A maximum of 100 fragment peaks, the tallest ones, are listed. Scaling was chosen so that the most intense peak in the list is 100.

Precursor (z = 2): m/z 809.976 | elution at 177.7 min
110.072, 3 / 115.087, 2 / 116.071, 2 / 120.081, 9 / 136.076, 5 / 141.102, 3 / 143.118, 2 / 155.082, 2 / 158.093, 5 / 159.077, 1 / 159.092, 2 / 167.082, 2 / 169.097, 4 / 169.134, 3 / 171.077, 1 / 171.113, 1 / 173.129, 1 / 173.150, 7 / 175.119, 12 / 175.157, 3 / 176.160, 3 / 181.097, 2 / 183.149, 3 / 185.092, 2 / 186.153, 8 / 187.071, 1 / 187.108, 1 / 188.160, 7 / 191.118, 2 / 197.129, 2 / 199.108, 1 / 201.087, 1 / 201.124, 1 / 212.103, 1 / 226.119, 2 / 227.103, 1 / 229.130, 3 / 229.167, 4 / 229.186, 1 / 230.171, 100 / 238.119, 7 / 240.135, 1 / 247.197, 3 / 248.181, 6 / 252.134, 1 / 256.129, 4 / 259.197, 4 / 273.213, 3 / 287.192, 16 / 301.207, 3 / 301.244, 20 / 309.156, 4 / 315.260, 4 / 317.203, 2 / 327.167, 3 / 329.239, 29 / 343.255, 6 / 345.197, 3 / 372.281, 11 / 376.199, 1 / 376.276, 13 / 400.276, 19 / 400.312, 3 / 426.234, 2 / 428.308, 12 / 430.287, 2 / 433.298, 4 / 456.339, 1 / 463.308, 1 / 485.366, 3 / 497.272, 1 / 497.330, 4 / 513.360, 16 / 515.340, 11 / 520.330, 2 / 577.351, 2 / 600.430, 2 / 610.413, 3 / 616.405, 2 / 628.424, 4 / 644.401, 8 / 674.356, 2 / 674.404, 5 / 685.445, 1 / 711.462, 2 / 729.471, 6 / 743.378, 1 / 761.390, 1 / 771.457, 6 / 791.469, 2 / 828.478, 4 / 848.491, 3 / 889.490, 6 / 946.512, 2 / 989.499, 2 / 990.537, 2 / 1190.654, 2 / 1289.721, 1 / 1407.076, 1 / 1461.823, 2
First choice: [TMT6plex]-GILMFGPPGSGK[TMT6plex]
Confidence: 99%
Chemical formula: C69[13C]8H125N15[15N]2O18S
Monoisotopic mass: 1617.9318 Da
Share of listed intensity explained: 45%
Cleavages seen: 11 of 11
Neutral mass: 1617.937 Da
Explained peaks: imm F 120.081, whole tag 230.171, int(GPP) 252.134, a1+ 259.197, b1+ 287.192, int(GPPG) 309.156, a2+ 372.281, y1+ 376.276, b2+ 400.276, y2+ 433.298, a3+ 485.366, b3+ 513.360, y3+ 520.330, y4+ 577.351, a4+ 616.405, b4+ 644.401, y5+ 674.404, y6+ 771.457, b5+ 791.469, y7+ 828.478, b6+ 848.491

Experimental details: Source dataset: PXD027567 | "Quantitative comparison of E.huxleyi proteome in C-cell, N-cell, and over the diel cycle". Sample source (organism): Emiliania huxleyi. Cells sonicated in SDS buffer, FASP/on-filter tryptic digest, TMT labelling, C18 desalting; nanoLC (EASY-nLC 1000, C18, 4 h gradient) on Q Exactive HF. The proteins were cleaved with trypsin. The mass spectrometer used was Q Exactive HF, with HCD as the fragmentation method.